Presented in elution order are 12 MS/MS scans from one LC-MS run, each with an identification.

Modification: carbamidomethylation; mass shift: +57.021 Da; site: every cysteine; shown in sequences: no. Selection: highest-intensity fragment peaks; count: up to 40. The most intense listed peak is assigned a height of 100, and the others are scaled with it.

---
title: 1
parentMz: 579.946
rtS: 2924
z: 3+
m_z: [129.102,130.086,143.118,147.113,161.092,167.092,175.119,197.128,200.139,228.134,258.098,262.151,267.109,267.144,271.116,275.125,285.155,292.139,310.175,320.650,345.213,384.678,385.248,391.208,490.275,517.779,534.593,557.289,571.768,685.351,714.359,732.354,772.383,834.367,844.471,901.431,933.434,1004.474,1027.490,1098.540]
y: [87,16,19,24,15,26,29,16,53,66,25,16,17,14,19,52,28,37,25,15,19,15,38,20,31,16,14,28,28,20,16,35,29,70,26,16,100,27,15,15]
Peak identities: 147.11 y1, 714.36 y6, 1027.49 y10, 1098.54 y11, 732.35 y14²⁺, 275.13 b2, 271.12 b4²⁺, 320.65 b5²⁺, 384.68 b7²⁺, 129.10 y1-H2O, 130.09 y1-NH3
Suggested sequence: HHHEVAGAGQHELGMK (0.90)
Modified residues: none
Calculated mass: 1736.8165 Da
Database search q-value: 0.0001

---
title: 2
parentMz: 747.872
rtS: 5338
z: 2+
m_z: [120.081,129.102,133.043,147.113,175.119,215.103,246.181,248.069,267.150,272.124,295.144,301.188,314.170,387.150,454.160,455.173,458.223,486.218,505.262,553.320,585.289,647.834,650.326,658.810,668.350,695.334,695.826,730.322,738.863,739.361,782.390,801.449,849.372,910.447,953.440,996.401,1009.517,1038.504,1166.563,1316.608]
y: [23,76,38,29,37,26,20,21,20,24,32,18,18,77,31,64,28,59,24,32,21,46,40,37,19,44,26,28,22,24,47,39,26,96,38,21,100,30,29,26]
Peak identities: 175.12 y1, 553.32 y5, 668.35 y6, 782.39 y7, 910.45 y8, 1009.52 y9, 505.26 y9²⁺, 272.12 b3, 387.15 b4, 486.22 b5, 585.29 b6, 695.33 b7-H2O, 458.22 a5, 738.86 precursor-H2O²⁺, 739.36 precursor-NH3²⁺, 215.10 DV internal, 314.17 VDV internal
Suggested sequence: GDVDVVQNDGHALR (0.90)
Modified residues: none
Calculated mass: 1493.7223 Da
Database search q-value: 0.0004

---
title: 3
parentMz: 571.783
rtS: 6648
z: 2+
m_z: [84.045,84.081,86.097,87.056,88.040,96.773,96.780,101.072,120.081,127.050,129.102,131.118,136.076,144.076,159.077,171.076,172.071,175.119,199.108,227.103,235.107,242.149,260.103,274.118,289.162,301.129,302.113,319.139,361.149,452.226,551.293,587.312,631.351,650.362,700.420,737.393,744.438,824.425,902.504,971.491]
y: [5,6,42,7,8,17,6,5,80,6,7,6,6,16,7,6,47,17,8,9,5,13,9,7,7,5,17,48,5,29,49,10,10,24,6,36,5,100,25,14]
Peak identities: 175.12 y1, 289.16 y2, 452.23 y3, 551.29 y4, 650.36 y5, 737.39 y6, 824.43 y7, 971.49 y8, 172.07 b2, 319.14 b3, 301.13 b3-H2O, 302.11 b3-NH3, 87.06 a1, 144.08 a2, 235.11 FS internal, 120.08 F immonium, 136.08 Y immonium
Suggested sequence: NGFSSVVYNR (0.99)
Modified residues: none
Calculated mass: 1141.5516 Da
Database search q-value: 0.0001

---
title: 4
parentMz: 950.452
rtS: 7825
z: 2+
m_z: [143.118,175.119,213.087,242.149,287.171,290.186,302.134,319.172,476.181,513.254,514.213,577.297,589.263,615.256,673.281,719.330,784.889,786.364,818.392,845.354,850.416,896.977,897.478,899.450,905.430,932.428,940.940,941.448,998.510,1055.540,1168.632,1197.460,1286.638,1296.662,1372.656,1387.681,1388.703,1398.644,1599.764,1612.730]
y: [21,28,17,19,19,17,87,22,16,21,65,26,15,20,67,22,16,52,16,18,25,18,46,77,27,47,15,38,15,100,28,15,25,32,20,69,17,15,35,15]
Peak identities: 175.12 y1, 319.17 y3, 513.25 y5, 673.28 y6, 786.36 y7, 899.45 y8, 998.51 y9, 1055.54 y10, 1168.63 y11, 1296.66 y12, 850.42 y16²⁺, 845.35 b8, 941.45 precursor-H2O²⁺, 242.15 QL internal
Suggested sequence: AESSNDQLGVLICGHGSR (0.99)
Modified residues: only the fixed ones
Calculated mass: 1898.8905 Da
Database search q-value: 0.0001

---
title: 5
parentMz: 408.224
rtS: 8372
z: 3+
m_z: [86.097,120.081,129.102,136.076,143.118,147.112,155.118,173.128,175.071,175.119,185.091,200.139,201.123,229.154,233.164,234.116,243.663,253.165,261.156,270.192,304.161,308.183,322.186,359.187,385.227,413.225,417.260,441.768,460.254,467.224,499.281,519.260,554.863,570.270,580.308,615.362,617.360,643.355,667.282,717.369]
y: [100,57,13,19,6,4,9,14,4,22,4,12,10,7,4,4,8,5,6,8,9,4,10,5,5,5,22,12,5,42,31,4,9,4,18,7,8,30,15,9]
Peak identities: 175.12 y1, 304.16 y2, 467.22 y3, 234.12 y3²⁺, 580.31 y4, 270.19 b2, 417.26 b3, 643.36 b5, 460.25 b7²⁺, 253.17 b2-NH3, 615.36 a5, 86.10 L/I immonium, 120.08 F immonium, 136.08 Y immonium
Suggested sequence: LRFPEIYER (0.99)
Modified residues: none
Calculated mass: 1221.6506 Da
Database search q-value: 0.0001

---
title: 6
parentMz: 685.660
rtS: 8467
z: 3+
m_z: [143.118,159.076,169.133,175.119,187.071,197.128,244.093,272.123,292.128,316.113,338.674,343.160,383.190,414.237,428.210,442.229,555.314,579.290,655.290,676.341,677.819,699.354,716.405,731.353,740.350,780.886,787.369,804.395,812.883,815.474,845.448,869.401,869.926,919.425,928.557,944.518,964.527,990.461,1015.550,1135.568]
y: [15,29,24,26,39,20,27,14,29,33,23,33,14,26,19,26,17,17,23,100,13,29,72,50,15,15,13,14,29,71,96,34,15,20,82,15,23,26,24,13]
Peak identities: 175.12 y1, 579.29 y5, 676.34 y6, 338.67 y6²⁺, 804.40 y7, 919.43 y8, 990.46 y9, 740.35 b7, 787.37 y7-NH3, 383.19 PVAD internal, 655.29 PVEEAE internal
Suggested sequence: VDPVEEAEPVADQPGAFER (0.90)
Modified residues: none
Calculated mass: 2053.9593 Da
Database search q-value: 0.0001

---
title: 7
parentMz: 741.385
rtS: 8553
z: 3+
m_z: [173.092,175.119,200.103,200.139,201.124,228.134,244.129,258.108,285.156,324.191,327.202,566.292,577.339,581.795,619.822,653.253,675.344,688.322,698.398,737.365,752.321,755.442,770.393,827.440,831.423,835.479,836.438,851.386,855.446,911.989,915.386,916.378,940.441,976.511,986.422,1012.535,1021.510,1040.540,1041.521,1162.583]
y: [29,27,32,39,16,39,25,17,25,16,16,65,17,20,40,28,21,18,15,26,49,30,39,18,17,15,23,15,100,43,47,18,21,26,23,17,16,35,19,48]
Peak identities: 835.48 y7, 1162.58 y10, 581.80 y10²⁺, 770.39 y13²⁺, 855.45 y15²⁺, 911.99 y16²⁺, 976.51 y17²⁺, 1040.54 y19²⁺, 200.10 b3, 200.14 y2-H2O, 201.12 y2-NH3, 258.11 GAE internal
Suggested sequence: AAGAELGITYLPDDKGRFEAK (0.90)
Modified residues: none
Calculated mass: 2221.1379 Da
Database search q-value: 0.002

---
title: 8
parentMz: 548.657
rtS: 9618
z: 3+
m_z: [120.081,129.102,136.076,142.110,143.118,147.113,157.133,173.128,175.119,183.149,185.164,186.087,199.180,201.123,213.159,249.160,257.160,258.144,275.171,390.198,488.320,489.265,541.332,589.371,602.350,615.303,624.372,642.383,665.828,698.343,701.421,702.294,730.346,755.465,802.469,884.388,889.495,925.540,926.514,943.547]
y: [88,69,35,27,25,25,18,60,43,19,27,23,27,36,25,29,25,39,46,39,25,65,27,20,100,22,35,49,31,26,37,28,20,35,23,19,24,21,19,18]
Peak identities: 147.11 y1, 275.17 y2, 390.20 y3, 489.27 y4, 602.35 y5, 701.42 y6, 802.47 y7, 889.50 y8, 541.33 b5, 642.38 b6, 755.47 b7, 943.55 b9, 129.10 y1-H2O, 257.16 y2-H2O, 258.14 y2-NH3, 624.37 b6-H2O, 925.54 b9-H2O, 926.51 b9-NH3, 173.13 LS-CO internal, 185.16 VL-CO internal, 201.12 LS internal, 213.16 VL internal
Suggested sequence: KIEGITLSTVLVDQK (0.99)
Modified residues: none
Calculated mass: 1642.9505 Da
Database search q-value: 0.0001

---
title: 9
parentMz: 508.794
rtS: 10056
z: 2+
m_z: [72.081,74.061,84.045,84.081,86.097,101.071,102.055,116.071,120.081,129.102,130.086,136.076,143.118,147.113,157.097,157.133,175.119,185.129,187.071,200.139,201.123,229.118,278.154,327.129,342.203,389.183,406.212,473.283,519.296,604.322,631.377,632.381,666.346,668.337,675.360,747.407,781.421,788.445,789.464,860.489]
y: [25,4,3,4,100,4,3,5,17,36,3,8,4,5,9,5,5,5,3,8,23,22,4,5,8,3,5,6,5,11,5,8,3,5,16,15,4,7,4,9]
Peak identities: 147.11 y1, 278.15 y2, 406.21 y3, 519.30 y4, 632.38 y5, 747.41 y6, 860.49 y7, 157.10 b2, 130.09 y1-NH3, 389.18 y3-NH3, 129.10 a2, 72.08 V immonium, 84.05 Q-NH3 immonium, 84.08 K-NH3 immonium, 86.10 L/I immonium, 101.07 Q immonium
Suggested sequence: GVIDLIQMK (0.99)
Modified residues: none
Calculated mass: 1015.5736 Da
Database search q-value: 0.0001
Looks chimeric with: DLLAMVQAR/2 at m/z 508.78, with 175.12 y1, 229.12 b2, 342.20 b3, 473.28 y4, 604.32 y5, 675.36 y6, 788.45 y7

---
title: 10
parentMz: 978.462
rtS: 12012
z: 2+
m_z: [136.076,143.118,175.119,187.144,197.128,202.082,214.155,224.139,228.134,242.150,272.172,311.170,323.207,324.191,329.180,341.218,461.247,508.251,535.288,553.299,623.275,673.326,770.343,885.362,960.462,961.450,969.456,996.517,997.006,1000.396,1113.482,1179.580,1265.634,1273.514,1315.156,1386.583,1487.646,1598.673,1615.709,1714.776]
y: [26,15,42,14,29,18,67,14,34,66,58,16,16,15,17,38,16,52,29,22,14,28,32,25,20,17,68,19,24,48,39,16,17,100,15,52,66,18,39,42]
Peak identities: 175.12 y1, 508.25 y4, 623.28 y5, 770.34 y6, 885.36 y7, 1000.40 y8, 1113.48 y9, 1273.51 y10, 1386.58 y11, 1487.65 y12, 1615.71 y13, 1714.78 y14, 242.15 b2, 341.22 b3, 1598.67 y13-NH3, 224.14 b2-H2O, 323.21 b3-H2O, 324.19 b3-NH3, 553.30 b5-NH3, 214.16 a2, 969.46 precursor-H2O²⁺, 228.13 VQ internal, 311.17 VQT-H2O internal, 329.18 VQT internal
Suggested sequence: QIVQTLCLDDFDGFER (0.99)
Modified residues: only the fixed ones
Calculated mass: 1954.9095 Da
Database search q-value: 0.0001

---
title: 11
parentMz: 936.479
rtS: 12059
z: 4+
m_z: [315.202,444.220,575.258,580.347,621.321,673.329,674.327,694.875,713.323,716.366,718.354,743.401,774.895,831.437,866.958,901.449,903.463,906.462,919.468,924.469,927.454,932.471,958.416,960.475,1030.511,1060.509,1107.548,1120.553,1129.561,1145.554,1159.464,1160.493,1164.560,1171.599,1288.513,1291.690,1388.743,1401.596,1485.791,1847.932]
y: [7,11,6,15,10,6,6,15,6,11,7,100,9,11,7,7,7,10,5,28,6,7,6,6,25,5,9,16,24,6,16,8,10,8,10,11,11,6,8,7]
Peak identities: 315.20 y3, 580.35 y6, 1291.69 y13, 1388.74 y14, 694.88 y14²⁺, 1485.79 y15, 743.40 y15²⁺, 718.35 b12²⁺, 774.90 b13²⁺, 831.44 b14²⁺, 866.96 b15²⁺, 1847.93 b16, 924.47 b16²⁺, 1030.51 b18²⁺, 1129.56 b20²⁺, 1120.55 b20-H2O²⁺
Suggested sequence: DSERPEIVLQHMLIADPDPTPPPEGVSLEPPAPKA (0.90)
Modified residues: none
Calculated mass: 3741.8924 Da
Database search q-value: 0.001

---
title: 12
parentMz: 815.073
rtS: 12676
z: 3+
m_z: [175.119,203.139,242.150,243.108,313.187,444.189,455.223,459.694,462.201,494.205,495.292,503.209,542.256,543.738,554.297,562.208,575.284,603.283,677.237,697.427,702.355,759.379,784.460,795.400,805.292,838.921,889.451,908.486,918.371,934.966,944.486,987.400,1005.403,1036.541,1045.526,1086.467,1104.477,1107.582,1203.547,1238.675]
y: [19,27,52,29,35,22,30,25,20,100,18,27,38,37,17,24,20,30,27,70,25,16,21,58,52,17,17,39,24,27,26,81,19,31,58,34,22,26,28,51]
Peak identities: 175.12 y1, 603.28 y5, 702.36 y6, 944.49 y8, 1045.53 y9, 934.97 y17²⁺, 462.20 b5, 575.28 b6, 444.19 b5-H2O
Suggested sequence: SVM(+15.99)GAIPGGWVNNVTELVNQGER (0.90)
Modified residues: oxidation on M3
Calculated mass: 2442.1962 Da
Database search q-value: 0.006

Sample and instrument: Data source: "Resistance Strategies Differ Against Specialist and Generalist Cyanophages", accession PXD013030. Experimental condition: organism: Synechococcus; treatment: cyanophage infection. The protease here was trypsin. The instrument in this experiment was Q Exactive; ions were fragmented by HCD.